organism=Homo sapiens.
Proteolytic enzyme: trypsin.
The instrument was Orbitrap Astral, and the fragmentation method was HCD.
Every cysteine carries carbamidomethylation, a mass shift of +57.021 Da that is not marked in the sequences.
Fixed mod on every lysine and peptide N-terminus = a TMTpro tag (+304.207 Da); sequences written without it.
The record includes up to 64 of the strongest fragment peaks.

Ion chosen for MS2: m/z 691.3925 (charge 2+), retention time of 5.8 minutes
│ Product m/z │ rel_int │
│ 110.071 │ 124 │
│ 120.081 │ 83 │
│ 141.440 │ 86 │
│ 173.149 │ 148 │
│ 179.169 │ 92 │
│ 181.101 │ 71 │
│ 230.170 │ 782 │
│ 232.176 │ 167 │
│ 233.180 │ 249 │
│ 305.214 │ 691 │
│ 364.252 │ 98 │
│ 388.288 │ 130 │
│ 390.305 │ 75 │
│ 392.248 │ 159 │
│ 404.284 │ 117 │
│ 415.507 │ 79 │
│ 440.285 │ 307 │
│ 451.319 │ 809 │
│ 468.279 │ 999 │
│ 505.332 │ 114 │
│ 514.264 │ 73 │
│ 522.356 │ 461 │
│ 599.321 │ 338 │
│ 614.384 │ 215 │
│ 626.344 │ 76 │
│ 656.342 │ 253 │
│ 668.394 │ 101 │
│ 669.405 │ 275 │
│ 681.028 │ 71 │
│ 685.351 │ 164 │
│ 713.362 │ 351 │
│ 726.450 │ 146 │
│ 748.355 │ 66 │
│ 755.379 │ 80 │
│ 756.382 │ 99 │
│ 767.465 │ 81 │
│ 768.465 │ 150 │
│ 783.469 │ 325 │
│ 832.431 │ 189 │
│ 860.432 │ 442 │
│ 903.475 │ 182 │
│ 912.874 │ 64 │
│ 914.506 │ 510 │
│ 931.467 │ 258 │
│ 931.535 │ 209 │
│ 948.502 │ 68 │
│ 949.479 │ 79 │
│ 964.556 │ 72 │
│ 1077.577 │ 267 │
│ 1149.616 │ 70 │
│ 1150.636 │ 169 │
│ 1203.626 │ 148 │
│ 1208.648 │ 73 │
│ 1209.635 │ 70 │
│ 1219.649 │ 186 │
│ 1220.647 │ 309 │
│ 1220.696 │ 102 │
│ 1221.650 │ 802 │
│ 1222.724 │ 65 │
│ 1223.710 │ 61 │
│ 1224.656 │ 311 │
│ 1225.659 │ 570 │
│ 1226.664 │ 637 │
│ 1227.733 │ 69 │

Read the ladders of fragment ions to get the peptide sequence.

The precursor sits at m/z 691.3925 with charge 2+, so the neutral mass is 1380.770 Da.

y-ion ladder, read starting at the C-terminus, from H2O plus a proton (19.018):
y1 451.319: +432.301 = K(+304.21)
y2 522.356: +71.037 = A
y4 726.450: +204.094 = perhaps F + G (order unknown)
y5 783.469: +57.019 = G
y6 914.506: +131.037 = M
Whole peptide (MH+) minus the last y ion: 467.27 = Y with the terminal +304.21

b ladder, read from the N-terminal end, beginning with a proton (1.007):
b1 468.279: +467.272 = Y with the terminal +304.21
b2 599.321: +131.042 = M
b3 656.342: +57.021 = G
b4 713.362: +57.020 = G
b5 860.432: +147.070 = F
b6 931.467: +71.035 = A
From: last b ion; to: whole peptide (MH+ - H2O); difference: 432.30 = K(+304.21)

The matching sequence is YMGGFAK, which has a calculated mass of 1380.772 Da.

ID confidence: confident
Peak identities: 451.319 (y1 +K) | 522.356 (y2 +A) | 726.450 (y4 +GF) | 783.469 (y5 +G) | 914.506 (y6 +M) | 468.279 (b1 +Y) | 599.321 (b2 +M) | 656.342 (b3 +G) | 713.362 (b4 +G) | 860.432 (b5 +F) | 931.467 (b6 +A) | 505.332 (y2-NH3) | 440.285 (a1) | 832.431 (a5) | 903.475 (a6) | 120.081 (immonium F) | 305.214 (intact tag)